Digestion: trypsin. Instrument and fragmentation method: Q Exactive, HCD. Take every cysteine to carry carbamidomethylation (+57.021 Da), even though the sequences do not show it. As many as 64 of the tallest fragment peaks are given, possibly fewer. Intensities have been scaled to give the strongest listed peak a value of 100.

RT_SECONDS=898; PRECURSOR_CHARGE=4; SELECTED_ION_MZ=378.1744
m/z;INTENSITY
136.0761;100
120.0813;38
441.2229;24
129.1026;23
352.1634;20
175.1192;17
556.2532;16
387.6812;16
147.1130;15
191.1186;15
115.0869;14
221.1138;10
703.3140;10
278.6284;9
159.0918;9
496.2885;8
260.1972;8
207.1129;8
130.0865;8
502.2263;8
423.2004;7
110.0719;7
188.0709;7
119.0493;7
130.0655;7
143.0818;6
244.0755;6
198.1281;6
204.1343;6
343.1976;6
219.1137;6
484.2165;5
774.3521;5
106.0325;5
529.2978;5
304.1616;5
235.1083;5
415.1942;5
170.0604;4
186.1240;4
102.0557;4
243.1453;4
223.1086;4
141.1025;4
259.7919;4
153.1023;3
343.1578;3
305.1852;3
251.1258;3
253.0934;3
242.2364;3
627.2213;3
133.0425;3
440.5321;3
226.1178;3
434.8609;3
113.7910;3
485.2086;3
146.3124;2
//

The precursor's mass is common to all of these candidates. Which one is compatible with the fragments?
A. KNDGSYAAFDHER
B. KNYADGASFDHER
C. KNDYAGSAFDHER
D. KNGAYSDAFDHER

A

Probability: 99%
Assignments: E immonium 102.0557 | H immonium 110.0719 | int AA-CO 115.0869 | F immonium 120.0813 | Y immonium 136.0761 | int AA 143.0818 | y_1 175.1192 | int AF-CO 191.1186 | int AF 219.1137 | y_3^2 221.1138 | b_2-NH3 226.1178 | y_5^3 235.1083 | b_2 243.1453 | int DH 253.0934 | y_4^2 278.6284 | y_2 304.1616 | y_5-H2O^2 343.1578 | y_5^2 352.1634 | y_6^2 387.6812 | b_4 415.1942 | y_7^2 423.2004 | y_3 441.2229 | b_5-H2O 484.2165 | b_5 502.2263 | y_4 556.2532 | y_5 703.3140 | y_6 774.3521